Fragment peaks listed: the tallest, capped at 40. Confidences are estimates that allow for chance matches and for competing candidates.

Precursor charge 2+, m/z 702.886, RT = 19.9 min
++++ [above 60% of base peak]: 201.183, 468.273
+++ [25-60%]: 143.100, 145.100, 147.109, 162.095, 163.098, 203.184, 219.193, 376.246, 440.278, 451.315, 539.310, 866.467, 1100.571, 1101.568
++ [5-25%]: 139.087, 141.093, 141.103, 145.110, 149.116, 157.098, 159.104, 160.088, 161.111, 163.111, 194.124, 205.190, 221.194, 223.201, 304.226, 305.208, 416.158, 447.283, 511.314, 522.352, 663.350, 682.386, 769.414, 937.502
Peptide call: [+304.2054]-YAPSC[+57.0215]AK[+304.2054]
Posterior probability: 0.99
Monoisotopic mass: 1403.7692 Da | Bond coverage: 6 of 6 | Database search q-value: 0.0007 | Order not shown by the fragments: none
Fragment matches: {"b1": 468.273, "b2": 539.310, "y5": 866.467, "y1": 451.315, "a1": 440.278, "tag ion": 305.208, "y6": 937.502, "a2": 511.314, "y2": 522.352, "y3": 682.386, "y4": 769.414, "int(APSC[+57.0215])": 416.158}

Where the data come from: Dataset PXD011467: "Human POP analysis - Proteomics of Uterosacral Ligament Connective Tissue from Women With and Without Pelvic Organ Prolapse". The sample was sourced from Homo sapiens. The sample: material: uterosacral ligament connective tissue. The proteins underwent trypsin digestion. Instrument | Q Exactive.